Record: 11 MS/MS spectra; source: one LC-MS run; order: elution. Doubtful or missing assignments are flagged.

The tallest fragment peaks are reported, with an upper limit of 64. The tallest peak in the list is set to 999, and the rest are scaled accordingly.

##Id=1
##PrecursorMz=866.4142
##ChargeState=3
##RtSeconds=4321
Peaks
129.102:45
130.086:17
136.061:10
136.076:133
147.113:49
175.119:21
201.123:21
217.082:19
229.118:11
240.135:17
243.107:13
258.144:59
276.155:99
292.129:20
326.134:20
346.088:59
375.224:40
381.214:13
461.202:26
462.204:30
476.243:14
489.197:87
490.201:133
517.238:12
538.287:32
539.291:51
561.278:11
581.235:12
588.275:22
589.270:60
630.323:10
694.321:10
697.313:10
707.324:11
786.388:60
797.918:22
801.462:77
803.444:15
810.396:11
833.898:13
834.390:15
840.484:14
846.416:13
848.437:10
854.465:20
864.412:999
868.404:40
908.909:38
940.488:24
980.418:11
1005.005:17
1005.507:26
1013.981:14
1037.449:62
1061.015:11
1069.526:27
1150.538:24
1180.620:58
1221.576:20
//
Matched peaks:
- 147.113: y1
- 381.214: y3
- 797.918: y14(2+)
- 854.465: y15(2+)
- 940.488: y17(2+)
- 1005.005: y18(2+)
- 1069.526: y19(2+)
- 346.088: b3
- 129.102: y1-H2O
- 130.086: y1-NH3
- 1061.015: y19-NH3(2+)
- 908.909: b16-NH3(2+)
- 1005.507: y18(2+) 13C
Candidate sequences:
* DDDIEEGDLPEHKRPSAPVDFSK as its M+1 isotope (prob. 0.90)
Source protein: LRP chaperone MESD (MESD, Q14696)

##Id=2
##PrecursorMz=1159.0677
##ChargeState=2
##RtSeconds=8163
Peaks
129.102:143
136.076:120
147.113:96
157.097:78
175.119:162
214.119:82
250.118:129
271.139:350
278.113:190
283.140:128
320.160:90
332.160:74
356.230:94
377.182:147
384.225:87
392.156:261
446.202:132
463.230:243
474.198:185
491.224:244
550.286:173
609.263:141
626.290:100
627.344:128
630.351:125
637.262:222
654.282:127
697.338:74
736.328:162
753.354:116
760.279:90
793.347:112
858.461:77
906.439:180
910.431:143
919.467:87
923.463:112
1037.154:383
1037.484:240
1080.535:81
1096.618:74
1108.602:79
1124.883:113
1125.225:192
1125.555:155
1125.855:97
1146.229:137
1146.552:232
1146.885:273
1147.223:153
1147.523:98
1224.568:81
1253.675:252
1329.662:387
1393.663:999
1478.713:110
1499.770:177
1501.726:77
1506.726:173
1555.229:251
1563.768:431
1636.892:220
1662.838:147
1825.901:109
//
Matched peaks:
- 147.113: y1
- 550.286: y5
- 910.431: y8
- 1080.535: y10
- 1393.663: y13
- 697.338: y13(2+)
- 1563.768: y15
- 1662.838: y16
- 1825.901: y17
- 278.113: b2
- 392.156: b4
- 491.224: b5
- 654.282: b6
- 753.354: b7
- 923.463: b9
- 129.102: y1-H2O
- 1329.662: y13-CH4SO
- 1499.770: y15-CH4SO
- 474.198: b5-NH3
- 637.262: b6-NH3
- 736.328: b7-NH3
- 793.347: b8-NH3
- 906.439: b9-NH3
- 250.118: a2
- 463.230: a5
- 626.290: a6
- 157.097: internal-GV
- 214.119: internal-VN
- 320.160: internal-GVY
- 377.182: internal-YGGV
- 136.076: Imm-Y
Candidate sequences:
* NYGGVYVGLPSEAVNM(ox)VSSQTK as its M+1 isotope (prob. 0.99)
Source protein: Overexpressed in colon carcinoma 1 protein (OCC1, Q8TAD7)

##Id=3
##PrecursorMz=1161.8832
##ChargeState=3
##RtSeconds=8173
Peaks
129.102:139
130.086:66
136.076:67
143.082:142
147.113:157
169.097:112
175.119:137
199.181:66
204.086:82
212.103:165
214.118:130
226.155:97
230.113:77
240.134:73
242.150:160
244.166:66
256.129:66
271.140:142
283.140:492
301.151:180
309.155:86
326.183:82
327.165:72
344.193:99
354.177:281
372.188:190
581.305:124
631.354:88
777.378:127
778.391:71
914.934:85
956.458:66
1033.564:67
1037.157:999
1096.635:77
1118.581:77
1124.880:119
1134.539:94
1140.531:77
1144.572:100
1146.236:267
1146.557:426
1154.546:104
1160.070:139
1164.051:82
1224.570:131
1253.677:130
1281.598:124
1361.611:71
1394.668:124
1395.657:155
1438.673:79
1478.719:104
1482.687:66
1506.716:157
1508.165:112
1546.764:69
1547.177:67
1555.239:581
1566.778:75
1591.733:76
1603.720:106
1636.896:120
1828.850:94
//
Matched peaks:
- 147.113: y1
- 777.378: y6
- 1134.539: y9
- 1603.720: y13
- 1828.850: y15
- 914.934: y15(2+)
- 1555.239: y28(2+)
- 143.082: b2
- 214.118: b3
- 301.151: b4
- 372.188: b5
- 129.102: y1-H2O
- 130.086: y1-NH3
- 283.140: b4-H2O
- 354.177: b5-H2O
- 344.193: a5
- 212.103: internal-AAS-H2O
- 230.113: internal-AAS
- 256.129: internal-SAP
- 271.140: internal-AQA
- 327.165: internal-ASAP
Candidate sequences:
* AAASAPPEEAESAQASLAPKPQEDELDSWDLEK as its M+3 isotope (prob. 0.90)
Source protein: C2 domain-containing protein 2 (C2CD2, Q9Y426)

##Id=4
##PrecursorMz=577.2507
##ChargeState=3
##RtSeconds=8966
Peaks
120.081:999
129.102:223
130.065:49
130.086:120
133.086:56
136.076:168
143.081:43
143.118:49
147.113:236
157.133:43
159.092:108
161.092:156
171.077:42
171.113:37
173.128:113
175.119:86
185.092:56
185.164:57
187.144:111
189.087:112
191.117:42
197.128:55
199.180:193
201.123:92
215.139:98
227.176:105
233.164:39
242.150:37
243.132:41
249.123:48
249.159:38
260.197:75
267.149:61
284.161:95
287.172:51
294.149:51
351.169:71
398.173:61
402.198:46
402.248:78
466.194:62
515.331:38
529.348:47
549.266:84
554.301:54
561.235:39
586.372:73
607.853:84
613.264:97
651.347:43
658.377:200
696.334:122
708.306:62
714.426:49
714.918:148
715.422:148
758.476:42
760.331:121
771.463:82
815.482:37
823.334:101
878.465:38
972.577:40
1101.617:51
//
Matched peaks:
- 147.113: y1
- 294.149: y2
- 351.169: y3
- 466.194: y4
- 613.264: y5
- 760.331: y6
- 561.235: b5
- 823.334: b7
- 129.102: y1-H2O
- 130.086: y1-NH3
- 287.172: y3-CH4SO
- 402.198: y4-CH4SO
- 549.266: y5-CH4SO
- 696.334: y6-CH4SO
- 185.092: a2
- 708.306: internal-PPHNN(deam)F
- 120.081: Imm-F
Candidate sequences:
* DPPHNN(deam)FFFFDGM(ox)K (prob. 0.65)
* DPPHN(deam)NFFFFDGM(ox)K (prob. 0.25)
Localization is not certain.
Source protein: SUMO-activating enzyme subunit 1 (SAE1, Q9UBE0)

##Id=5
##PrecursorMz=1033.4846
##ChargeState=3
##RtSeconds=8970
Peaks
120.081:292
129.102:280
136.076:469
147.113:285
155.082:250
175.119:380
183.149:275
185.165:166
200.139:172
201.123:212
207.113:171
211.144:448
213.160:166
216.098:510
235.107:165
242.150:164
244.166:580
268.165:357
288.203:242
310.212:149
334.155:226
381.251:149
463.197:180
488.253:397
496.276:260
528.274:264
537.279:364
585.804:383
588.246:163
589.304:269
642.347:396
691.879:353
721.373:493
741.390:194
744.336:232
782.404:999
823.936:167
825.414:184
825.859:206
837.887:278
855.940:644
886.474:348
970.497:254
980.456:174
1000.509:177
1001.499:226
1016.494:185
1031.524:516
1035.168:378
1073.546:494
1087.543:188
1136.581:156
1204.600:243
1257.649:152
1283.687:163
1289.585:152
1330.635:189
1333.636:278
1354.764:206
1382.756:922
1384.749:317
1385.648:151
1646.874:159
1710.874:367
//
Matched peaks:
- 147.113: y1
- 741.390: y7
- 970.497: y9
- 1204.600: y11
- 1333.636: y12
- 235.107: b2
- 588.246: b11(2+)
- 744.336: b14(2+)
- 825.859: b15(2+)
- 129.102: y1-H2O
- 207.113: a2
- 120.081: Imm-F
- 136.076: Imm-Y
Candidate sequences:
* AYAANSHQGQM(ox)LAQYIESFTQGSIEAHK as its M+2 isotope (prob. 0.85)
Source protein: Dipeptidyl peptidase 3 (DPP3, Q9NY33)

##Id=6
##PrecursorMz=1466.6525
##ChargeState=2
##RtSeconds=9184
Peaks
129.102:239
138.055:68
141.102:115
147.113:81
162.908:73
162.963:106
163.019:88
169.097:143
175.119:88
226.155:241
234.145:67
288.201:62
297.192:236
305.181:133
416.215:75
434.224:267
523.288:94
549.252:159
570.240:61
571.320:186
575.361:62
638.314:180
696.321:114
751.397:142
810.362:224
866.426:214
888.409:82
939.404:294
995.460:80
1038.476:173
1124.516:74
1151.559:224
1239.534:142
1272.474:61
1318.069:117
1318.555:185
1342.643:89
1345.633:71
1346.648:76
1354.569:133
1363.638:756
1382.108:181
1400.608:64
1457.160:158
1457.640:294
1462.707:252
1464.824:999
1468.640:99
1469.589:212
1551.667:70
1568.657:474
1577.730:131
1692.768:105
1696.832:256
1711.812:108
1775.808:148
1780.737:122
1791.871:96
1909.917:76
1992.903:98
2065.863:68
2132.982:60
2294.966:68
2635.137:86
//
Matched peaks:
- 147.113: y1
- 234.145: y2
- 305.181: y3
- 434.224: y4
- 549.252: y5
- 696.321: y6
- 810.362: y7
- 939.404: y8
- 1038.476: y9
- 1151.559: y10
- 1363.638: y12
- 1462.707: y13
- 1577.730: y14
- 1692.768: y15
- 2065.863: y18
- 1318.069: y23(2+)
- 1382.108: y24(2+)
- 169.097: b2
- 297.192: b3
- 523.288: b5
- 638.314: b6
- 751.397: b7
- 866.426: b8
- 995.460: b9
- 1124.516: b10
- 1239.534: b11
- 1354.569: b12
- 1469.589: b13
- 1568.657: b14
- 1780.737: b16
- 1992.903: b18
- 129.102: y1-H2O
- 416.215: y4-H2O
- 1345.633: y12-H2O
- 141.102: a2
- 1457.640: prec-NH3(2+)
- 226.155: internal-PK
- 570.240: internal-PEDID
- 1346.648: y12-H2O 13C
Candidate sequences:
* APKPEDIDEEDDDVPDLVENFDEASK as its M+1 isotope (prob. 0.99)
Source protein: Transcription factor BTF3 homolog 4 (BTF3L4, Q96K17)

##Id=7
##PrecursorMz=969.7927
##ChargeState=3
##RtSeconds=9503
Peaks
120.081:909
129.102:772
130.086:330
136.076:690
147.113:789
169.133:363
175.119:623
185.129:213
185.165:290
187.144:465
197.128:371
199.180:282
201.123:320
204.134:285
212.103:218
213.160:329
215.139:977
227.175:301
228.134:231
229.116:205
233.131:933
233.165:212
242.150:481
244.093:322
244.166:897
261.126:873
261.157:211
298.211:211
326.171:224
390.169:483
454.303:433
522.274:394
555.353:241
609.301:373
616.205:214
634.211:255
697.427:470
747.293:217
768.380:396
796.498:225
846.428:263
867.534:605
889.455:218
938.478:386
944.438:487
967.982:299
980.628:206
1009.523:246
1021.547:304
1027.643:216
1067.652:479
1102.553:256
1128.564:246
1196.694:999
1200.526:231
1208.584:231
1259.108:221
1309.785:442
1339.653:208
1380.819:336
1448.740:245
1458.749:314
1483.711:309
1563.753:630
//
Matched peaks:
- 147.113: y1
- 1102.553: y9
- 1128.564: y20(2+)
- 1208.584: y21(2+)
- 1259.108: y22(2+)
- 261.126: b2
- 390.169: b3
- 129.102: y1-H2O
- 130.086: y1-NH3
- 197.128: b2-CH4SO
- 326.171: b3-CH4SO
- 233.131: a2
- 244.093: internal-GDA
- 298.211: internal-LAL
- 120.081: Imm-F
Candidate sequences:
* M(ox)LETC(cam)GDAENQLALELSQHEVFVEK as its M+1 isotope (prob. 0.90)
Source protein: Rho GTPase-activating protein 17 (ARHGAP17, Q68EM7)

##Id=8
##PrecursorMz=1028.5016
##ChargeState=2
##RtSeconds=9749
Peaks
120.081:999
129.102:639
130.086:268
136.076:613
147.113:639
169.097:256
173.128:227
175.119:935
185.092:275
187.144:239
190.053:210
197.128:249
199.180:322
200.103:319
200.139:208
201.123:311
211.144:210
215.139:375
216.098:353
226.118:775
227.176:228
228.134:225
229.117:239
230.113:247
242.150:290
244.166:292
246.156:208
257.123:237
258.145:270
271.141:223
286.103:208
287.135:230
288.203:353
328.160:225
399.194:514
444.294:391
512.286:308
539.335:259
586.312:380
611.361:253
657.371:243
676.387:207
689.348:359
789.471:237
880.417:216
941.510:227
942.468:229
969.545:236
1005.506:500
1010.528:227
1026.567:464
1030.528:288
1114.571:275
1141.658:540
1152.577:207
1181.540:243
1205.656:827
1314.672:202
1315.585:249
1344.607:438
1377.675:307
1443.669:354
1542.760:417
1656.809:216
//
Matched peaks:
- 175.119: y1
- 246.156: y2
- 1315.585: y11
- 1656.809: y14
- 942.468: y16(2+)
- 287.135: b3
- 120.081: Imm-F
Candidate sequences:
* ATNIEVLSN(deam)TFQFTNEAR (prob. 0.15)
* ATNIEVLSNTFQFTN(deam)EAR (prob. 0.10)
Localization is not certain.

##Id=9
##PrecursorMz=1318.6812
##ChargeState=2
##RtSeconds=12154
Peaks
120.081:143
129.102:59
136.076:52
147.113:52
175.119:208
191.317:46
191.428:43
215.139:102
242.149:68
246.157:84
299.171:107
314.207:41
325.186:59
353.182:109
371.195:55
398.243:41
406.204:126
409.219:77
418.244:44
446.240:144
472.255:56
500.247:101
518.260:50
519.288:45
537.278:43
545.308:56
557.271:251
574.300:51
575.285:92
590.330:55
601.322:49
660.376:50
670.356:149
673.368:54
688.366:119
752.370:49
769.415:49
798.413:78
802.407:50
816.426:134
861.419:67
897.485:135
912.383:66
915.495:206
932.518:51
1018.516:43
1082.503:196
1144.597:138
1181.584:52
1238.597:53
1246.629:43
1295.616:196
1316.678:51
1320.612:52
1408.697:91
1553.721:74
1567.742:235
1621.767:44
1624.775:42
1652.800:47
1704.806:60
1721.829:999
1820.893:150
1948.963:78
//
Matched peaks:
- 175.119: y1
- 406.204: y4
- 519.288: y5
- 590.330: y6
- 932.518: y10
- 1144.597: y12
- 1553.721: y15
- 1652.800: y16
- 215.139: b2
- 314.207: b3
- 601.322: b6
- 915.495: y10-NH3
- 242.149: internal-AIG
- 120.081: Imm-F
Candidate sequences:
* TLVADTPLTAVDFM(ox)PDGATLAIGSSR as its M+1 isotope (prob. 0.90)
Source protein: Protein NEDD1 (NEDD1, Q8NHV4)

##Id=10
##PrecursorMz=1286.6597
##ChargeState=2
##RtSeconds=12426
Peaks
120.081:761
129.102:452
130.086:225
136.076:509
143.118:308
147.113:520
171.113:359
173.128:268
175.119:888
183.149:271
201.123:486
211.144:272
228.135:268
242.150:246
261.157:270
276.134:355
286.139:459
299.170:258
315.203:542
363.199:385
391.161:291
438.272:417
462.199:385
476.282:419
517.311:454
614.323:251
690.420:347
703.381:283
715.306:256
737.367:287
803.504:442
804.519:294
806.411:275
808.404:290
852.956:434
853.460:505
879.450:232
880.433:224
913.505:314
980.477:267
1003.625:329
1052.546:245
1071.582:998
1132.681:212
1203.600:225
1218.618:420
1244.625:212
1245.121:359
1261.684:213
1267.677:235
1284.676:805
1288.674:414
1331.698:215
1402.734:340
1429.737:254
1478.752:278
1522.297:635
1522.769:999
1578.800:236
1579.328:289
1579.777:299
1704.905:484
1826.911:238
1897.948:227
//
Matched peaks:
- 175.119: y1
- 517.311: y5
- 703.381: y7
- 1071.582: y11
- 1218.618: y12
- 1331.698: y13
- 1478.752: y14
- 1826.911: y17
- 1897.948: y18
- 276.134: b2
- 391.161: b3
- 462.199: b4
- 614.323: y6-H2O
- 1203.600: y23-H2O(2+)
- 1579.777: b14-H2O
- 286.139: internal-DAV
- 299.170: internal-LAN
- 120.081: Imm-F
Candidate sequences:
* FQDAVLANSFFIM(ox)PATVADATAVR as its M+1 isotope (prob. 0.99)
Source protein: E3 ubiquitin-protein ligase UBR4 (UBR4, Q5T4S7)

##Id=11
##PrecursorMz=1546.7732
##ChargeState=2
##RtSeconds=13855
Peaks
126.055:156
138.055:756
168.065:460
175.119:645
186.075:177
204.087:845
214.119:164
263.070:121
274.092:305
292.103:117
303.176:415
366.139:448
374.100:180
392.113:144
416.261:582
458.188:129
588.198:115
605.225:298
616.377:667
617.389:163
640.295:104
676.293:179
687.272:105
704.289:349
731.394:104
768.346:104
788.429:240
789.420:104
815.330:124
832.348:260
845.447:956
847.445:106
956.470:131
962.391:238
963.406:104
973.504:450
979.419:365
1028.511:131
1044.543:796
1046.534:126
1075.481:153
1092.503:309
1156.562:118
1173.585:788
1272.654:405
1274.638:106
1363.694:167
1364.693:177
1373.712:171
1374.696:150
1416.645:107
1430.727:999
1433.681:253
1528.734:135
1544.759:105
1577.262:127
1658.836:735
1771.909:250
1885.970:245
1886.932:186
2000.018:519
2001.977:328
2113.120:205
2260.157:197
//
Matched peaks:
- 175.119: y1
- 303.176: y2
- 416.261: y3
- 616.377: y5
- 731.394: y6
- 788.429: y7
- 845.447: y8
- 973.504: y9
- 1044.543: y10
- 1173.585: y11
- 1272.654: y12
- 1373.712: y13
- 1430.727: y14
- 1658.836: y16
- 1771.909: y17
- 1885.970: y18
- 2000.018: y19
- 2260.157: y21
- 214.119: b2
- 458.188: b4
- 605.225: b5
- 704.289: b6
- 832.348: b7
- 979.419: b8
- 1092.503: b9
- 1433.681: b12
- 956.470: y9-NH3
- 1156.562: y11-NH3
- 588.198: b5-NH3
- 640.295: b6-CH4SO
- 687.272: b6-NH3
- 815.330: b7-NH3
- 962.391: b8-NH3
- 1028.511: b9-CH4SO
- 1075.481: b9-NH3
- 1416.645: b12-NH3
- 1528.734: b13-H2O
- 676.293: a6
- 263.070: internal-DM(ox)
- 374.100: internal-EDM(ox)-H2O
- 392.113: internal-EDM(ox)
Candidate sequences:
* NVEDM(ox)VQFINNILDGTVEAQGGDSILQR as its M+1 isotope (prob. 0.99)
Source protein: Protein disulfide-isomerase TMX3 (TMX3, Q96JJ7)

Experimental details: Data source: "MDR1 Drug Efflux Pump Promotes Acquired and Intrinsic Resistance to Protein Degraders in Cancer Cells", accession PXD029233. Source organism: Homo sapiens. Cells lysed in HEPES/4% SDS; LysC and trypsin digestion; C18 and PGC cleanup; label-free nanoLC on a 50 cm C18 column with a 305 min gradient; Q Exactive or Q Exactive Plus, top-15 data-dependent acquisition. Experimental condition: strain: SUM159; material: cancer cells; resistance: MZ1-resistant; extract: total proteome. Digestion enzyme: trypsin. The peptide ions were fragmented by HCD.